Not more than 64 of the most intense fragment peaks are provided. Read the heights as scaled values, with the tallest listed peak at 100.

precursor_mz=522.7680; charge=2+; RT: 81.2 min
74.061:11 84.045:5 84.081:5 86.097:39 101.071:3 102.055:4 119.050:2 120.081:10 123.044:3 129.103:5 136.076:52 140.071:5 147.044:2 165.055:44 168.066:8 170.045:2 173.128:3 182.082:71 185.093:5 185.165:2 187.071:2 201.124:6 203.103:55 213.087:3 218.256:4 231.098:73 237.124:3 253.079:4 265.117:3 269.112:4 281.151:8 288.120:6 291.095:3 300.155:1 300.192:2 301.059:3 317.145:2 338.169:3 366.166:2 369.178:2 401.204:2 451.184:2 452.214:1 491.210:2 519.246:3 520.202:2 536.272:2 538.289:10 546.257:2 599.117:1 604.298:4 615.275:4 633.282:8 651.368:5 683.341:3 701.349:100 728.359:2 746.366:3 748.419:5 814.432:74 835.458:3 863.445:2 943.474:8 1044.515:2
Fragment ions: 491.210 is y(4); 943.474 is y(8); 231.098 is b(2); 701.349 is b(6); 814.432 is b(7); 213.087 is b(2)-H2O; 683.341 is b(6)-H2O; 74.061 is a(1); 203.103 is a(2); 1044.515 is precursor; 84.045 is Imm-E-H2O; 86.097 is Imm-L/I; 102.055 is Imm-E
Ranked matches:
1. TELLPM[+15.9949]IPD - 30%
2. TEGFITLTY - 15%

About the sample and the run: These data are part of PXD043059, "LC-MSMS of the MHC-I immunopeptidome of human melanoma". Organism of origin: Homo sapiens. Enzyme field: none; sample not digested. Measurements were performed with orbitrap as the instrument.